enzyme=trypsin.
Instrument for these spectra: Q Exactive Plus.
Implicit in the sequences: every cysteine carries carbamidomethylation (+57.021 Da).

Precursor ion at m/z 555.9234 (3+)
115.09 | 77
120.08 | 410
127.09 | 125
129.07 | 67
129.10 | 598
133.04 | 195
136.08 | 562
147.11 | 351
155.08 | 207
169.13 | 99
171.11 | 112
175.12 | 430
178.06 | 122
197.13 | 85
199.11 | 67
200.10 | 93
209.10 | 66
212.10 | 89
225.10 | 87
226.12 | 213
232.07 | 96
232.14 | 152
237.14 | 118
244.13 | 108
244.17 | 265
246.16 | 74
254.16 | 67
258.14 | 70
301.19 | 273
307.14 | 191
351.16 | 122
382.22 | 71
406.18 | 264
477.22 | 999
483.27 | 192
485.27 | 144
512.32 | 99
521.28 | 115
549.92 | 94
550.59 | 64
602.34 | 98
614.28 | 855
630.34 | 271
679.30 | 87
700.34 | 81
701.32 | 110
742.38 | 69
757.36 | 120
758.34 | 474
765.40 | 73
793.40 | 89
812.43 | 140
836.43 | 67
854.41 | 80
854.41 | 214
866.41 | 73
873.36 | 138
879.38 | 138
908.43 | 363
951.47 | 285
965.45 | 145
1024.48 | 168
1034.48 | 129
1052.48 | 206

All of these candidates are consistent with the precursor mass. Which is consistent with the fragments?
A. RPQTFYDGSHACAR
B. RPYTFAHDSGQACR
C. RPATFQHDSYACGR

Answer: A
In terms of matched b and y ions, the counts are 17 for A, 3 for B and 4 for C.

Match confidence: confident, 99%
Labelled peaks:
| m/z | ion |
|---|---|
| 120.08 | imm(F) |
| 133.04 | imm(C(cam)) |
| 136.08 | imm(Y) |
| 175.12 | y1 |
| 209.10 | int HA |
| 225.10 | int SH |
| 226.12 | int PQ |
| 232.07 | int AC |
| 237.14 | b2-NH3 |
| 246.16 | y2 |
| 254.16 | b2 |
| 351.16 | y6^2 |
| 382.22 | b3 |
| 406.18 | y3 |
| 477.22 | y4 |
| 483.27 | b4 |
| 549.92 | prec-H2O^3 |
| 602.34 | a5 |
| 614.28 | y5 |
| 630.34 | b5 |
| 701.32 | y6 |
| 758.34 | y7 |
| 793.40 | b6 |
| 873.36 | y8 |
| 908.43 | b7 |
| 965.45 | b8 |
| 1024.48 | a9 |
| 1034.48 | b9-H2O |
| 1052.48 | b9 |